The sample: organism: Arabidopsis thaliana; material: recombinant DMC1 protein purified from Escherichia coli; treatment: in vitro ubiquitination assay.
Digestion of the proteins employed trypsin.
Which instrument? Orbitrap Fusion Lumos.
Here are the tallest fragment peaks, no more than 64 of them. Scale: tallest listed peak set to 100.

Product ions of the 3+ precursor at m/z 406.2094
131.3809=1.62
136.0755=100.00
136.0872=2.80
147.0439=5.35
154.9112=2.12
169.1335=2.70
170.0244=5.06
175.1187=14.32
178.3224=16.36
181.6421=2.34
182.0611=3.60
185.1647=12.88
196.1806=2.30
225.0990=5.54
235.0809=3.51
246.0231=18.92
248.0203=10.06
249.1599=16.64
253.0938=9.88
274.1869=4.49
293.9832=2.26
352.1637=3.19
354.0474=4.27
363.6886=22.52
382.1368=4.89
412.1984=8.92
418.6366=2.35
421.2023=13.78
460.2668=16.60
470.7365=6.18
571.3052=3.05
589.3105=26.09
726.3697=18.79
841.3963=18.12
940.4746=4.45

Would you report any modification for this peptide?
No reportable modification.

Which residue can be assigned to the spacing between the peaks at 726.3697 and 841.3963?
With a residue mass of 115.0269, aspartate (D) matches the gap of 115.0266.

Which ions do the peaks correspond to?
136.0755 → imm(Y)
175.1187 → y1
225.0990 → internal DH-CO
249.1599 → a2
253.0938 → internal DH
274.1869 → y2
352.1637 → internal VDH
363.6886 → y5++
382.1368 → internal DHE
412.1984 → y6-H2O++
421.2023 → y6++
460.2668 → y3
470.7365 → y7++
571.3052 → y4-H2O
589.3105 → y4
726.3697 → y5
841.3963 → y6

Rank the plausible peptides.
YLVDHEWVR (confidence 99%)

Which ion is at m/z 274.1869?
m/z 274.1869, ion y2, the last 2 residues (VR), charge 1+.

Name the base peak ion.
The signal at m/z 136.0755 is annotated imm(Y): the immonium ion of tyrosine.

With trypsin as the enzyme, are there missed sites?
Missed sites: 0.

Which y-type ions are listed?
y1, y2, y3, y4, y5, y6 and y7.